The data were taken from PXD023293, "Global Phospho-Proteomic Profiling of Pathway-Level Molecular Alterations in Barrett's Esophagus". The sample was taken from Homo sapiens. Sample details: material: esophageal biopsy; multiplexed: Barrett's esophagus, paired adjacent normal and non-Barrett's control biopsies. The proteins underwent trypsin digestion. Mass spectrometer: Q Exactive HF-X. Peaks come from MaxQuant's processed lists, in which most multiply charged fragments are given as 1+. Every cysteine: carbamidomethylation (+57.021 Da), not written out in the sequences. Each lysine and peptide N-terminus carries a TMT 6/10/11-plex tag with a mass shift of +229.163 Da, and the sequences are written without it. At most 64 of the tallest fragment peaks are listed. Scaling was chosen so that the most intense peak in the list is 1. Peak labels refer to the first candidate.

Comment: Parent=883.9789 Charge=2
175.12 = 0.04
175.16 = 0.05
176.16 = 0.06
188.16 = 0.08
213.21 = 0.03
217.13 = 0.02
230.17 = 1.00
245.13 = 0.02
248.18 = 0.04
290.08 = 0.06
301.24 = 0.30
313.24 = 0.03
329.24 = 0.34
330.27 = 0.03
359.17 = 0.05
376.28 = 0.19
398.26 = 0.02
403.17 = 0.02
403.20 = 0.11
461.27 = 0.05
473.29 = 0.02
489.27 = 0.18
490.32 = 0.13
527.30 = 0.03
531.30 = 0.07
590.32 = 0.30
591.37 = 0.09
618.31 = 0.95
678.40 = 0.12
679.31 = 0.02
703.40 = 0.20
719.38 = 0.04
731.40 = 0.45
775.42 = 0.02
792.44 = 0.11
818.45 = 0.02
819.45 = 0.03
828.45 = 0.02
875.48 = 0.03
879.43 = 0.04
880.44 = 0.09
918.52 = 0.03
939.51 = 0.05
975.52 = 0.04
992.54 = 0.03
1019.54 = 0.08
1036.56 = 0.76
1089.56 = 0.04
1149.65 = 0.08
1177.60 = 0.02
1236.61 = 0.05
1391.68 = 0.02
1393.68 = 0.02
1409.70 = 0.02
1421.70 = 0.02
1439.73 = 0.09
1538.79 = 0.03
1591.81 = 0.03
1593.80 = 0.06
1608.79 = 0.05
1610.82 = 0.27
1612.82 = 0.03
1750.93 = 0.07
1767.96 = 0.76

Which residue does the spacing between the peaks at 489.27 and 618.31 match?
The gap amounts to 129.04; the matching residue is glutamate (E) at residue mass 129.04.

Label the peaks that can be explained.
376.28 is y1; 490.32 is y2; 591.37 is y3; 678.40 is y4; 792.44 is y5; 939.51 is y6; 1036.56 is y7; 1149.65 is y8; 329.24 is b1; 489.27 is b2; 618.31 is b3; 731.40 is b4; 828.45 is b5; 975.52 is b6; 1089.56 is b7; 1391.68 is b10; 473.29 is y2-NH3; 775.42 is y5-NH3; 1019.54 is y7-NH3; 1421.70 is y10-NH3; 301.24 is a1; 461.27 is a2; 590.32 is a3; 703.40 is a4; 217.13 is int(PF-CO); 245.13 is int(PF); 290.08 is int(CE); 359.17 is int(PFN); 403.17 is int(CEI); 230.17 is whole tag

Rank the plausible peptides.
VCEIPFNSTNK - 0.99

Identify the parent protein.
Potassium-transporting ATPase alpha chain 1 (ATP4A, P20648), residues 488 to 498.

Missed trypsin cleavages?
None.

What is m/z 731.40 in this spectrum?
m/z 731.40 is identified as b4, representing the first 4 residues (VCEI), charge 1+.